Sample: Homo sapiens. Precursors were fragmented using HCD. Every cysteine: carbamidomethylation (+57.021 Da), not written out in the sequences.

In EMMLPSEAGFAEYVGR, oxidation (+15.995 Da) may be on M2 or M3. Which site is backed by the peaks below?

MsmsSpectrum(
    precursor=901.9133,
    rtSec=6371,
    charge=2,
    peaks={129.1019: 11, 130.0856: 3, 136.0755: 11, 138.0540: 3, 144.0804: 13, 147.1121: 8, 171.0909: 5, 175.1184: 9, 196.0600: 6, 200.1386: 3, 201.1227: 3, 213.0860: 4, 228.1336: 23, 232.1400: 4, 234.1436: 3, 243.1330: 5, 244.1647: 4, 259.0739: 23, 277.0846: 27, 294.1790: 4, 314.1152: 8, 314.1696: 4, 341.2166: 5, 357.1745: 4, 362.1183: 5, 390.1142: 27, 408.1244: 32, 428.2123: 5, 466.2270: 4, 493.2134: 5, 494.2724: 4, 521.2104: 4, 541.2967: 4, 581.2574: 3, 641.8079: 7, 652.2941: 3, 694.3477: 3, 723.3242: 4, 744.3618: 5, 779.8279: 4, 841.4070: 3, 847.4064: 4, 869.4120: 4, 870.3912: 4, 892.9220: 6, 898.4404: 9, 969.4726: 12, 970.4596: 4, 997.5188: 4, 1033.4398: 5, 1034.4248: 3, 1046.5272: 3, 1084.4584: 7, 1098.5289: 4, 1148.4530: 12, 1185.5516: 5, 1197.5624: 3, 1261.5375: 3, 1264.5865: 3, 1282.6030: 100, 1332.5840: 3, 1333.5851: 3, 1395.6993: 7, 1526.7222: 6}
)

ion(s): b2 at 277.0846 and y14 at 1526.7222 | fits: M2 | does not fit: M3. The site is M2: EM[Oxidation]MLPSEAGFAEYVGR.

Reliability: 0.90
Peaks accounted for: imm. Y at 136.0755 | y1 at 175.1184 | b2-CH4SO at 213.0860 | y2 at 232.1400 | b2-H2O at 259.0739 | b2 at 277.0846 | b3-H2O at 390.1142 | b3 at 408.1244 | a4 at 493.2134 | y4 at 494.2724 | b4 at 521.2104 | y12++ at 641.8079 | y6 at 694.3477 | y7 at 841.4070 | y8 at 898.4404 | y9 at 969.4726 | y10 at 1098.5289 | y11 at 1185.5516 | y12-H2O at 1264.5865 | y12 at 1282.6030 | y13 at 1395.6993 | y14 at 1526.7222